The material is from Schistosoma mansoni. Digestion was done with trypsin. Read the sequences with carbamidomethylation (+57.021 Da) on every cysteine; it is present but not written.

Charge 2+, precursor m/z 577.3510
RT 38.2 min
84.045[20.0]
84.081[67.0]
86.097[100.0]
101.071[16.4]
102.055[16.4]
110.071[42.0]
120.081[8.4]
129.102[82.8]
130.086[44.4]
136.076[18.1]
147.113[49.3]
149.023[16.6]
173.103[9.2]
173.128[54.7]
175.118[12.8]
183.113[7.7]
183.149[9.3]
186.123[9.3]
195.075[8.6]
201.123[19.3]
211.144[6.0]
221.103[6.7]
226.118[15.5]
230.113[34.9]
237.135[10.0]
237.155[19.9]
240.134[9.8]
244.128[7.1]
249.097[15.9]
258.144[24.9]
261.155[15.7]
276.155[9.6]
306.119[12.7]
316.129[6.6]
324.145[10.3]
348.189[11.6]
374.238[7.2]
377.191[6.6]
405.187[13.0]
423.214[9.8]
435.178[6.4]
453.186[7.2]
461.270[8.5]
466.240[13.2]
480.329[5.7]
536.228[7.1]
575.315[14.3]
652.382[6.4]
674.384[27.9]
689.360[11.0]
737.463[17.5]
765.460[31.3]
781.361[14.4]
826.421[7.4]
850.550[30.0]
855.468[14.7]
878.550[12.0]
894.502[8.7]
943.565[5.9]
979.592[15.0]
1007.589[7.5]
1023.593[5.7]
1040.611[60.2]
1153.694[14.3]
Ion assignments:
84.05,E-H2O immonium
84.08,K-NH3 immonium
86.10,L/I immonium
102.06,E immonium
129.10,y1-H2O
130.09,y1-NH3
147.11,y1
183.15,a2
211.14,b2
258.14,y2-H2O
276.16,y2
480.33,b4
652.38,internal-PLRPTS
737.46,a7
765.46,b7
850.55,a8
878.55,b8
943.57,y8
979.59,a9
1007.59,b9
1023.59,y9-NH3
1040.61,y9
1153.69,precursor
Interpretation: IPLRPTSIEK - 0.99
Mods: none
Formula: C52H92N14O15
Theoretical neutral mass: 1152.6867 Da
Precursor error: +0.7 ppm
Matched intensity: 53%
Source protein: mannose-1-phosphate guanylyltransferase (A0A3Q0KDS2)
Protein's organism: Schistosoma mansoni
Precursor neutral mass: 1152.687 Da
Likely interfering peptide: TQVHWEINK/2 at m/z 577.80, with b2 230.11, y2 261.16, y3 374.24, b4 466.24, y5 689.36, b6 781.36, y6 826.42